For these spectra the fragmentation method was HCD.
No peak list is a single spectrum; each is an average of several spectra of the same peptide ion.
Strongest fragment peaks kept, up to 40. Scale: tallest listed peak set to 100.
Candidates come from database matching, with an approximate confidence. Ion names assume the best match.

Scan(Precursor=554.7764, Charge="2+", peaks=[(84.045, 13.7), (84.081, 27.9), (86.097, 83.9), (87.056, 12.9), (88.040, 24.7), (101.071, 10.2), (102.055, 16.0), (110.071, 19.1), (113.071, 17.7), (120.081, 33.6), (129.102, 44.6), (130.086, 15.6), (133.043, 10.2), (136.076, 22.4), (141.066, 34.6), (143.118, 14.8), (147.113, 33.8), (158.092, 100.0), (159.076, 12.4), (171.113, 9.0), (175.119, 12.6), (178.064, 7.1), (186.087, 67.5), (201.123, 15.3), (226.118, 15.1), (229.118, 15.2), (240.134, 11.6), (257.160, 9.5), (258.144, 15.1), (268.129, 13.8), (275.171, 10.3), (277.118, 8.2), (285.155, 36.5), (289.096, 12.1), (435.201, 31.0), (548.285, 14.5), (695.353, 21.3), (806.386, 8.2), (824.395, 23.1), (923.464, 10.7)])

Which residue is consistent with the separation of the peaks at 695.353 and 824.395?
The match is glutamate (E): gap 129.042, residue mass 129.043.

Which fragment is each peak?
158.092 = a2; 86.097 = imm. L/I; 186.087 = b2; 129.102 = y1-18; 285.155 = b3; 147.113 = y1; 120.081 = imm. F; 435.201 = y3; 84.081 = imm. K-17; 824.395 = y6; 695.353 = y5; 102.055 = imm. E; 130.086 = y1-17; 201.123 = internal VE-28; 229.118 = internal VE; 258.144 = y2-17; 143.118 = internal AV-28; 548.285 = y4; 268.129 = b3-17; 84.045 = imm. E-18; 87.056 = a1; 289.096 = internal C(+57.02)Q; 923.464 = y7; 275.171 = y2; 133.043 = imm. C(cam); 101.071 = imm. Q; 257.160 = a3; 171.113 = internal AV; 806.386 = y6-18; 277.118 = internal EF

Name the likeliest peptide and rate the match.
NAVEFLC(+57.02)QK
Estimated confidence: very strong, 99%

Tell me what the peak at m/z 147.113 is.
The peak at m/z 147.113 is assigned to y1, which represents the last residue (K), charge 1+.

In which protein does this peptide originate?
Uncharacterized protein YbjS (ybjS, P75821), residues 15 to 23.

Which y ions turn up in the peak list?
y1, y2, y3, y4, y5, y6 and y7.